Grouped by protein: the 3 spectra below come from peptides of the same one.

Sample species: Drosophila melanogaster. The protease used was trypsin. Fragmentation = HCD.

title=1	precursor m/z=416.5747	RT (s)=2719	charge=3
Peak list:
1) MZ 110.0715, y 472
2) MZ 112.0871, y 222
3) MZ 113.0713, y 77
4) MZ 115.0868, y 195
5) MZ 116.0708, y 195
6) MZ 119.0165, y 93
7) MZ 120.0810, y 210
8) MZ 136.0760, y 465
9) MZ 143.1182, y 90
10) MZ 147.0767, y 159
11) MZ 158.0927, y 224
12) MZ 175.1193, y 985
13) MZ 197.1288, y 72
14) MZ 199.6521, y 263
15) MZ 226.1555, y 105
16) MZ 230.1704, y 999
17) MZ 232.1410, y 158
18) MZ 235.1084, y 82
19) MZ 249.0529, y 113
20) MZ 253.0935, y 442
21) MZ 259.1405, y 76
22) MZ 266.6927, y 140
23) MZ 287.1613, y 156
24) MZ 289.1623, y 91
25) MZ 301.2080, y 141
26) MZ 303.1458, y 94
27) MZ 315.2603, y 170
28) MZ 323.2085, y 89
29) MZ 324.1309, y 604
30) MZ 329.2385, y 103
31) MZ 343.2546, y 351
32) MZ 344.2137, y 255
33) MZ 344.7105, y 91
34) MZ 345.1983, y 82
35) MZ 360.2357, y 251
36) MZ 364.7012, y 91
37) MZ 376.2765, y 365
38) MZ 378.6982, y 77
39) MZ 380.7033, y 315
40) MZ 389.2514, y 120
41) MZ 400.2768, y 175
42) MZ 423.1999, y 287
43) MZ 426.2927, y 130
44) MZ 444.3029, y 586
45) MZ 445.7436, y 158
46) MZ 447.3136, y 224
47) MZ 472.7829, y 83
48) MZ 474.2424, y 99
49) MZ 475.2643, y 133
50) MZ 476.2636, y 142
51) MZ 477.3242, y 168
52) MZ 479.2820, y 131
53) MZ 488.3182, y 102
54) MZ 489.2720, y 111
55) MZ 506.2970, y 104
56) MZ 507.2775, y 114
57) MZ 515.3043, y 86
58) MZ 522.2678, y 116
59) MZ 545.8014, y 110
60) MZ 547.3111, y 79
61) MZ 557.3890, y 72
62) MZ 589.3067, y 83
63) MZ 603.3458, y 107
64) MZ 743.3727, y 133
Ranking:
  (tmt)-VC(cam)RDVITR (almost certain)
Labelled peaks:
m/z 112.0871: imm(R-NH3)
m/z 158.0927: y1-NH3
m/z 175.1193: y1
m/z 230.1704: intact tag
m/z 259.1405: y2-NH3
m/z 329.2385: b1
m/z 380.7033: b4++
m/z 389.2514: y3
m/z 488.3182: y4
m/z 489.2720: b2
m/z 603.3458: y5
m/z 743.3727: b4-NH3

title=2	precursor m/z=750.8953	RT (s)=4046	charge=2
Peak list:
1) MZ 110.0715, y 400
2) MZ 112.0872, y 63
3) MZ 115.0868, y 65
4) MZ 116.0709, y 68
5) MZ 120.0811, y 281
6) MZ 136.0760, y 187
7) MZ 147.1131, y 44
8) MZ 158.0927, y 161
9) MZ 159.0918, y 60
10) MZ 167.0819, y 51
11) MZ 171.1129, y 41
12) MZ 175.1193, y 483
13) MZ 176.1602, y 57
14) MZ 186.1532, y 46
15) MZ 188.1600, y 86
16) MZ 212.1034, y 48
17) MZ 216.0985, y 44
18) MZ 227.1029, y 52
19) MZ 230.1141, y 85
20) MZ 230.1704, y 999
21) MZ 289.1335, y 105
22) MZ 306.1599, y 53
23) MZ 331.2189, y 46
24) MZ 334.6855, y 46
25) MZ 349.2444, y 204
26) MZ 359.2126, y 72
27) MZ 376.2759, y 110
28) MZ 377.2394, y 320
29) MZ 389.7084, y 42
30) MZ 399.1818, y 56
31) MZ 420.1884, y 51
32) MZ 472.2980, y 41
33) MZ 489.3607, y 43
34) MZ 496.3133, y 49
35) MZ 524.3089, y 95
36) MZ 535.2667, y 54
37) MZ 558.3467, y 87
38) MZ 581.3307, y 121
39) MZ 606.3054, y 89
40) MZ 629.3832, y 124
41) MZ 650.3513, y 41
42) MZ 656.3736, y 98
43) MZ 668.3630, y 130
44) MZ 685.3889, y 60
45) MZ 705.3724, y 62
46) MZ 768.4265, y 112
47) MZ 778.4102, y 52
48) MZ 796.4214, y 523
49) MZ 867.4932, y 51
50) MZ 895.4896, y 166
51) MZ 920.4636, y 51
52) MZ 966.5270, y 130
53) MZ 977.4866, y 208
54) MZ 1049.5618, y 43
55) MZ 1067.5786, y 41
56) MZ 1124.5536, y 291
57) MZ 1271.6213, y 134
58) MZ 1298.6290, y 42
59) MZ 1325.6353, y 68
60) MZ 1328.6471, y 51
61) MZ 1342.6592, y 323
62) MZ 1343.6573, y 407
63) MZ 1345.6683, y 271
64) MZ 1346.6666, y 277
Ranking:
  (tmt)-FFGSQVATQMR (almost certain)
Labelled peaks:
m/z 112.0872: imm(R-NH3)
m/z 120.0811: imm(F)
m/z 158.0927: y1-NH3
m/z 171.1129: int VA
m/z 175.1193: y1
m/z 212.1034: int TQ-H2O
m/z 216.0985: int SQ
m/z 230.1141: int TQ
m/z 230.1704: intact tag
m/z 289.1335: y2-NH3
m/z 306.1599: y2
m/z 349.2444: a1
m/z 377.2394: b1
m/z 420.1884: int FGSQ
m/z 496.3133: a2
m/z 524.3089: b2
m/z 535.2667: y4
m/z 581.3307: b3
m/z 606.3054: y5
m/z 650.3513: b4-H2O
m/z 668.3630: b4
m/z 705.3724: y6
m/z 768.4265: a5
m/z 778.4102: b5-H2O
m/z 796.4214: b5
m/z 867.4932: a6
m/z 895.4896: b6
m/z 920.4636: y8
m/z 966.5270: b7
m/z 977.4866: y9
m/z 1049.5618: b8-H2O
m/z 1067.5786: b8
m/z 1124.5536: y10

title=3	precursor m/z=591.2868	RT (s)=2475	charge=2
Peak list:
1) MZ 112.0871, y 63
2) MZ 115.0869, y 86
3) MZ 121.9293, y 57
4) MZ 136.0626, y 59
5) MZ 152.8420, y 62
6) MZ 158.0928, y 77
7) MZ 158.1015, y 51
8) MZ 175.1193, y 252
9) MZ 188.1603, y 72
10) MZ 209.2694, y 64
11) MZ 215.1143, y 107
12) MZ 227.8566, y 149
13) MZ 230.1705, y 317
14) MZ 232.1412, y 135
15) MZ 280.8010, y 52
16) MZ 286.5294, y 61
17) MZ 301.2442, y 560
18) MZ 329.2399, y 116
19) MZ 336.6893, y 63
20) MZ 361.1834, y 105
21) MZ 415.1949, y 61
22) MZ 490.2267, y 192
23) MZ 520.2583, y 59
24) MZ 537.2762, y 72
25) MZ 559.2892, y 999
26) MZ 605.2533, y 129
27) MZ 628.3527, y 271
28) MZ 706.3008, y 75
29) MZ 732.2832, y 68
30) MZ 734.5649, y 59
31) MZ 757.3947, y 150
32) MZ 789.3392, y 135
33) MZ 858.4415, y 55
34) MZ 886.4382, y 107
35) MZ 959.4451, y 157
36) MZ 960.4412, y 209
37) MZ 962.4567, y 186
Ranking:
  (tmt)-VM(ox)TDEEGR (almost certain)
Labelled peaks:
m/z 112.0871: imm(R-NH3)
m/z 158.0928: y1-NH3
m/z 175.1193: y1
m/z 215.1143: y2-NH3
m/z 230.1705: intact tag
m/z 232.1412: y2
m/z 301.2442: a1
m/z 329.2399: b1
m/z 361.1834: y3
m/z 490.2267: y4
m/z 559.2892: p-CH4SO++
m/z 605.2533: y5
m/z 628.3527: b4-CH4SO
m/z 706.3008: y6
m/z 757.3947: b5-CH4SO
m/z 789.3392: y7-CH4SO
m/z 886.4382: b6-CH4SO

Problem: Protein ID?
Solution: Polyadenylate-binding protein (pAbp, P21187).

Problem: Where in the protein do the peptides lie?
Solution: VCRDVITR (33-40), VMTDEEGR (318-325), FFGSQVATQMR (411-421).

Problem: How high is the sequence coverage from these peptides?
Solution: 27 of 634 residues (4%).